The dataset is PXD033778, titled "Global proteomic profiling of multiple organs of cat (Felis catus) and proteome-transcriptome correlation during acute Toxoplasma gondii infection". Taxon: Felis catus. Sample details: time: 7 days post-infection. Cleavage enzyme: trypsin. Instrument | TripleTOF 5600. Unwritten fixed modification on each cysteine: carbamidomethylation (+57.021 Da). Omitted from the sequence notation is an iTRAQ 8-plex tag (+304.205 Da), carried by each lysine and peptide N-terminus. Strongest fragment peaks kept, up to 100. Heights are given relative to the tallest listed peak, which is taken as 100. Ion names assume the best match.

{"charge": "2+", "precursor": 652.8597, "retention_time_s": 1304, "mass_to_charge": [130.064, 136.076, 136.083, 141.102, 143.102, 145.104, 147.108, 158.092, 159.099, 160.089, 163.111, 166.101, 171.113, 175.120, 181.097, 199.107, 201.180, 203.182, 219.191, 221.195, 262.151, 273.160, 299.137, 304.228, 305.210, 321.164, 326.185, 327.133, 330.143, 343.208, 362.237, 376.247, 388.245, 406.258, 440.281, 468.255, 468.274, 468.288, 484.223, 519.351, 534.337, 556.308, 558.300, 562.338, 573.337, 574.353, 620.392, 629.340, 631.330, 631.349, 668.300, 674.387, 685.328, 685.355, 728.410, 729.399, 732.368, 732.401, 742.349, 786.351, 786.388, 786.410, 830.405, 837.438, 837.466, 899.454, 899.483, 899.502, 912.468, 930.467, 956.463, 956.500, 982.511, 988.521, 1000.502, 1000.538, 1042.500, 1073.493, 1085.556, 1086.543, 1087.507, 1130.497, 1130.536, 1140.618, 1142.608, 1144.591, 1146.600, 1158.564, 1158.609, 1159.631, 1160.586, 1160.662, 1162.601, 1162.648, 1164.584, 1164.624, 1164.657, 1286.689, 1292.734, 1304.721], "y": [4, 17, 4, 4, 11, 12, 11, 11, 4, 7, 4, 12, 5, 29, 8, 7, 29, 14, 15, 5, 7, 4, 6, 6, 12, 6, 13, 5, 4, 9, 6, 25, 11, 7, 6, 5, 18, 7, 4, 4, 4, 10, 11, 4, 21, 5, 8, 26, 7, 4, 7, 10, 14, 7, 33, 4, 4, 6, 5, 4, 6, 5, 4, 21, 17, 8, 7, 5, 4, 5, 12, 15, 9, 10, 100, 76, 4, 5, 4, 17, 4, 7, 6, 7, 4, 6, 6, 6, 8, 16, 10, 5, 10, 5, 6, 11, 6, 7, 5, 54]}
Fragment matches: 175.120 = y1 | 262.151 = y2 | 573.337 = y5 | 674.387 = y6 | 837.438 = y7 | 468.274 = b1 | 631.330 = b2 | 732.401 = b3 | 158.092 = y1-NH3 | 556.308 = y5-NH3 | 912.468 = b5-H2O | 440.281 = a1 | 1304.721 = p | 136.076 = immonium Y | 305.210 = cleaved tag
Top candidate: YYTPTISR [0.95]
PTMs: only the fixed ones; Monoisotopic mass: 1303.7079 Da; Observed mass: 1303.705 Da; Order not shown by the fragments: P4-I6